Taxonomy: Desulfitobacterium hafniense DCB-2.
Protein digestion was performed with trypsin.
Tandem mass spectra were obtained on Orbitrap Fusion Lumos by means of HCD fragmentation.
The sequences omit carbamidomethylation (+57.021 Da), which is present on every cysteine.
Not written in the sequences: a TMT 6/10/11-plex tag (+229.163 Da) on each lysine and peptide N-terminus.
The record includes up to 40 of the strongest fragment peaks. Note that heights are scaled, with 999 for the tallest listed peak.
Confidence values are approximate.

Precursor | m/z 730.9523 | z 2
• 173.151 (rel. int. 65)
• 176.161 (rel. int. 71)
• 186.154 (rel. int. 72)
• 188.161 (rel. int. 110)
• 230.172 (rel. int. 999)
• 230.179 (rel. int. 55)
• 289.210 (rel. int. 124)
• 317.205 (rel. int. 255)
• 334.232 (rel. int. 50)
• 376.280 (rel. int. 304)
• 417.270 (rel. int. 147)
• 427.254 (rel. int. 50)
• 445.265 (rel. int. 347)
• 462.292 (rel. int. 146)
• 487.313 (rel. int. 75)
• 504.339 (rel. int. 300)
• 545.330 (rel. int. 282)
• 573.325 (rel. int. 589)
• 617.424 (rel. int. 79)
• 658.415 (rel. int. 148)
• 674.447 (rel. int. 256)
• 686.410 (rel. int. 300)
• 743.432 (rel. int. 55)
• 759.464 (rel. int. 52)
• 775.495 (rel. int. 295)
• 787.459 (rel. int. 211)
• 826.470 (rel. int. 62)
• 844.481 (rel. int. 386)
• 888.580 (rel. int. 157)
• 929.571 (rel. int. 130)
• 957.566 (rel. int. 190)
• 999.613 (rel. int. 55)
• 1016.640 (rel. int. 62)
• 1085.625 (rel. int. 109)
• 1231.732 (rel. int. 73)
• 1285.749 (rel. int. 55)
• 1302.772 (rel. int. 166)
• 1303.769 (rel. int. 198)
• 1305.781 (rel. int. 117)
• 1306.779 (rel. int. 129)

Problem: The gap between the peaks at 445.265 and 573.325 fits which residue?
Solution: Gap of 128.060 observed, consistent with residue mass 128.059 for glutamine (Q).

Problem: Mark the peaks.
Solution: cleaved tag (230.172); b3 (573.325); b6 (844.481); b2 (445.265); y1 (376.280); y2 (504.339); b4 (686.410); y5 (775.495); a3 (545.330); y4 (674.447); b1 (317.205); b5 (787.459); b7 (957.566); y6 (888.580); a4 (658.415); a2 (417.270); a7 (929.571); a1 (289.210); b8 (1085.625); y3 (617.424); y2-NH3 (487.313); b6-H2O (826.470); y7 (1016.640); y7-NH3 (999.613); a5 (759.464); b2-H2O (427.254)

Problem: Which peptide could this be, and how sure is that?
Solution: SQQLTGIQK, probability 0.99

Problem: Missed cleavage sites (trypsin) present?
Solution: The peptide contains none.

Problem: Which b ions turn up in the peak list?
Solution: b1, b2, b3, b4, b5, b6, b7 and b8.